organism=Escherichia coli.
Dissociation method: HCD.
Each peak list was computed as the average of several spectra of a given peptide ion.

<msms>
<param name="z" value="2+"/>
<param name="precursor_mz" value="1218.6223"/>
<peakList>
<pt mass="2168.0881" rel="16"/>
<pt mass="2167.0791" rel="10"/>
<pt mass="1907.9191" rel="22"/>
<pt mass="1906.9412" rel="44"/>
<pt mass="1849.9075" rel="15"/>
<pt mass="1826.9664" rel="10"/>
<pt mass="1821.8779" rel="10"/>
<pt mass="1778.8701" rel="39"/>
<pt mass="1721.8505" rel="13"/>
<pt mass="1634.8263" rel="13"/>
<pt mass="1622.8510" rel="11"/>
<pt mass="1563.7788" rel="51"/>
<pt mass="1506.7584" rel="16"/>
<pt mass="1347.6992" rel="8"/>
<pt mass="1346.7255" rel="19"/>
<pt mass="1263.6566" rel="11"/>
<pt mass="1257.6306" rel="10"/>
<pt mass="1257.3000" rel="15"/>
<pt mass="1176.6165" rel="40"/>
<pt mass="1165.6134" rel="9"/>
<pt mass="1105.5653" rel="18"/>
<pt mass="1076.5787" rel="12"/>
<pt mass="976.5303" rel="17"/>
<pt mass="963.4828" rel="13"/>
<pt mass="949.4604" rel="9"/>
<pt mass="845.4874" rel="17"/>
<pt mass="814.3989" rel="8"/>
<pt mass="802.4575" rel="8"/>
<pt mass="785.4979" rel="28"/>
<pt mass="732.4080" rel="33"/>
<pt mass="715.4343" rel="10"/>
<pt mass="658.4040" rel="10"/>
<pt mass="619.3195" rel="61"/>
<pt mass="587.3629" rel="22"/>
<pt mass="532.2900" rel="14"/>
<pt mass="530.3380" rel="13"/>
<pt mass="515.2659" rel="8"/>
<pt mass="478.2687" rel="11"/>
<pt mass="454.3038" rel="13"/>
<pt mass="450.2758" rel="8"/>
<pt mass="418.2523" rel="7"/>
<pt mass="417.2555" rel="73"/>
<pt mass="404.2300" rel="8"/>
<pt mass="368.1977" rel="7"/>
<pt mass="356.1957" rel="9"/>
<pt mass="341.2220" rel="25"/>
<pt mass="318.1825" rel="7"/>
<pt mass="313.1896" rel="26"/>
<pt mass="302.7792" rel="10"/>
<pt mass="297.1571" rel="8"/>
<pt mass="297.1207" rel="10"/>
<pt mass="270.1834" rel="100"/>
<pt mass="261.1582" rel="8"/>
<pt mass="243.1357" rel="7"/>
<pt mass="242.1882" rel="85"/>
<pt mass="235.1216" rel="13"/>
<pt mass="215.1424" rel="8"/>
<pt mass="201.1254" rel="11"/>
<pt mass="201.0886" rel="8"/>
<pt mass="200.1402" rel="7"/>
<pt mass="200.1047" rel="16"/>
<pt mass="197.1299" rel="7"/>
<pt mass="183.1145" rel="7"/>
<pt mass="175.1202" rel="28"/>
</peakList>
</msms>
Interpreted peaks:
mz,ion
175.12,y1
183.11,internal-IS-H2O
201.09,internal-AE
201.13,internal-IS
242.19,a2
261.16,internal-FL
270.18,b2
318.18,internal-FLG
404.23,y3
417.26,b3
418.25,b3 M+1
515.27,y4-NH3
530.34,b4
532.29,y4
587.36,b5
619.32,y5
658.40,b6
715.43,b7
732.41,y6
802.46,b8
845.49,y7
976.53,y8
1105.57,y9
1176.62,y10
1346.73,y12
1506.76,y13
1563.78,y14
1634.83,y15
1721.85,y16
1778.87,y17
1849.91,y18
1906.94,y19
1907.92,y19 M+1
2167.08,y21
2168.09,y21 M+1
Candidate peptides: {"(cam)-IVFLGAGSAGC(cam)GIAEMIISQTQR": "almost certain, 99%"}
Molecular formula: C104H174N30O33S2 | Calculated monoisotopic mass: 2435.2301 Da | Share of listed intensity explained: 72% | Backbone bonds with an ion: 19 of 22 | Protein match: NAD-dependent malic enzyme (maeA, P26616)